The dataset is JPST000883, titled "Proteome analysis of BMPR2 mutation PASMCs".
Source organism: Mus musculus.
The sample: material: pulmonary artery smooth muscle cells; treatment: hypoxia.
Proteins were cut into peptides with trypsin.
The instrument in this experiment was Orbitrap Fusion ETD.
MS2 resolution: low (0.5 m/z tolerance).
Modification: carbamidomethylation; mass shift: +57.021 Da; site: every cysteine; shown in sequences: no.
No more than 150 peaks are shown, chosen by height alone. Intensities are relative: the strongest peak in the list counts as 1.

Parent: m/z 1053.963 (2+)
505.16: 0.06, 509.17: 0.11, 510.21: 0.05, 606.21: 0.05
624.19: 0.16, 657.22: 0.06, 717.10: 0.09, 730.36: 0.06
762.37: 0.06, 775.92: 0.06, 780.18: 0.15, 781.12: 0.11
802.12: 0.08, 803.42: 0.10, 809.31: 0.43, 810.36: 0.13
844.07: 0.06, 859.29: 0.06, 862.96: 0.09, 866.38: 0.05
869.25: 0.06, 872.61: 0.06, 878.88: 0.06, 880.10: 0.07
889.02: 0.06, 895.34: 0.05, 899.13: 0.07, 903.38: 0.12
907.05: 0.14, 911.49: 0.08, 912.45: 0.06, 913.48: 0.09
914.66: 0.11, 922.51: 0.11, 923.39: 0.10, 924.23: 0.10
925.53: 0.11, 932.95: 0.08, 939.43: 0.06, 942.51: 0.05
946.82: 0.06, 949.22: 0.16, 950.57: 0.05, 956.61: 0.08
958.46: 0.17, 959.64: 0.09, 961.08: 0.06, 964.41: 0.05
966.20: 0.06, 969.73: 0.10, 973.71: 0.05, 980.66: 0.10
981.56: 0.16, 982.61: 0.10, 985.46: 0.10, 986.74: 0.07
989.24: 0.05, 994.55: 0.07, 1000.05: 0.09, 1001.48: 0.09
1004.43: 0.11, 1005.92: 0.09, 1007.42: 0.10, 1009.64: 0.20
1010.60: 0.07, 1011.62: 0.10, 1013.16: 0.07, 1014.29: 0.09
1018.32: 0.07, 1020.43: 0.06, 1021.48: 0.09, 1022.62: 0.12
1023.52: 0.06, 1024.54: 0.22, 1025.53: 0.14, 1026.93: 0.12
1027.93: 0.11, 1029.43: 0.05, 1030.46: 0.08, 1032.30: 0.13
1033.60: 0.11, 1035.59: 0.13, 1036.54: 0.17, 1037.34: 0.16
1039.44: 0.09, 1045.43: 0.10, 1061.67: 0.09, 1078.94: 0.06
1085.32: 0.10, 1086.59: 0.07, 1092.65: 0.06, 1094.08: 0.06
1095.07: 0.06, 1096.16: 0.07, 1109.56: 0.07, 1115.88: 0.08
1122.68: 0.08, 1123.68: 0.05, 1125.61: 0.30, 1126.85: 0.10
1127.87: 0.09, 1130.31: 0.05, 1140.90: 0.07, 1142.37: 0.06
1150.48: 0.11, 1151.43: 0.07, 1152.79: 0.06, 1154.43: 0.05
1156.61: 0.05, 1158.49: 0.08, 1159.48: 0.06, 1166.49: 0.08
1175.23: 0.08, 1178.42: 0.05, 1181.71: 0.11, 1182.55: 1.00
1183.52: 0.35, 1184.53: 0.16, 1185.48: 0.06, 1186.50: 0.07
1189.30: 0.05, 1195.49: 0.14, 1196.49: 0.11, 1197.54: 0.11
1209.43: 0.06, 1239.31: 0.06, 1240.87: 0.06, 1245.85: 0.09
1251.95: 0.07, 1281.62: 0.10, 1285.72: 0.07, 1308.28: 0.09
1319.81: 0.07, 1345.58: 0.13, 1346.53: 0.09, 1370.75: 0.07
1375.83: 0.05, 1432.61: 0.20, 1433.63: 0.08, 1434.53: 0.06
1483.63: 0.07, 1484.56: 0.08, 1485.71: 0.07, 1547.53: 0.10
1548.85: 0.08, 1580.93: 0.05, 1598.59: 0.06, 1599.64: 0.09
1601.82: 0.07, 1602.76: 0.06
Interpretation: GIMEEDSYPYIGKDSSCR [99%]
Modified residues: only the fixed ones
Elemental formula: C88H135N23O33S2
Monoisotopic mass: 2105.9034 Da
Share of listed intensity explained: 24%
Protein match: Pro-cathepsin H (Ctsh, P49935)
Location: 196-213
Protein's organism: Mus musculus
Observed mass: 2105.911 Da
Fragment assignments: y4 = 509.17; y5-H2O = 606.21; y5 = 624.19; b6-H2O = 657.22; b7 = 762.37; y7 = 809.31; y7+i = 810.36; y15^2 = 903.38; y8 = 922.51; b9-H2O = 1004.43; y10 = 1182.55; y10+i = 1183.52; b10 = 1185.48; y11 = 1345.58; y11+i = 1346.53; y12 = 1432.61; y12+i = 1433.63; b13 = 1483.63; b13+i = 1484.56; y13 = 1547.53; b14 = 1598.59